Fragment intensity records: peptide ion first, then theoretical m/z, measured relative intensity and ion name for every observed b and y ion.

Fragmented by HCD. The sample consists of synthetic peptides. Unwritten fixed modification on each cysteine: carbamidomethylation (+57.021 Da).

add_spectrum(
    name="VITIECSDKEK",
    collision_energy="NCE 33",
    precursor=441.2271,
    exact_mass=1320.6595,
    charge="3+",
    Mz=[147.113,213.160,276.155,383.674,404.250,448.195,504.737,519.277,555.261,606.309,611.803,766.340,895.383,1008.467],
    y=[4233,3052,1198,1158,1969,2554,2952,1115,7422,2683,1880,4526,10000,1493],
    label=["y1","b2","y2","y6++","y3","y7++","y8++","y4","y9++","y5","y10++","y6","y7","y8"]
)

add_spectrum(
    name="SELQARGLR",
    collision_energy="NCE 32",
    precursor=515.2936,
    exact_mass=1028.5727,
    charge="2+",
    Mz=[175.119,217.082,251.166,286.685,288.203,330.166,345.224,350.714,407.256,458.225,471.778,501.326,529.262,572.363,685.363,700.421,742.384,813.505,855.468],
    y=[5518,6680,116,377,248,1129,1772,547,10000,376,398,154,198,352,638,323,448,184,1825],
    label=["y1","b2","y4++","y5++","y2","b3","y3","y6++","y7++","b4","y8++","y4","b5","y5","b6","y6","b7","y7","b8"]
)

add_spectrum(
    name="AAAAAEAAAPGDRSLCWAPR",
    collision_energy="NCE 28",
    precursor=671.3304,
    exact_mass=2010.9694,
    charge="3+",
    Mz=[143.081,175.119,214.119,272.172,285.156,356.193,485.235,523.272,556.273,580.785,609.296,627.310,657.822,662.336,693.341,698.347,728.859,764.378,828.899,864.418,889.435,899.936,935.455,970.973],
    y=[2617,207,4717,160,3311,1675,1564,765,1077,95,232,679,5776,499,5054,270,8062,9248,9795,10000,137,4719,2673,244],
    label=["b2","y1","b3","y2","b4","b5","b6","y8++","b7","y9++","y10++","b8","y11++","b15++","y12++","b9","y13++","y14++","y15++","y16++","y7","y17++","y18++","y19++"]
)

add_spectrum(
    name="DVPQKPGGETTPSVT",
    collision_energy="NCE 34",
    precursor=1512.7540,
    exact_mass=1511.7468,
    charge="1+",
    Mz=[215.103,312.155,403.219,440.214,504.266,568.309,605.314,665.362,722.383,791.378,908.447,945.452,1009.495,1073.547,1110.543,1201.606,1207.595,1294.627,1298.659,1393.696,1397.727],
    y=[179,320,2023,439,530,224,155,812,338,196,559,10000,309,2529,1105,117,178,155,4656,529,903],
    label=["b2","b3","y4","b4","y5","b5","y6","b6","b7","y8","b9","y10","b10","y11","b11","y12","b12","b13","y13","b14","y14"]
)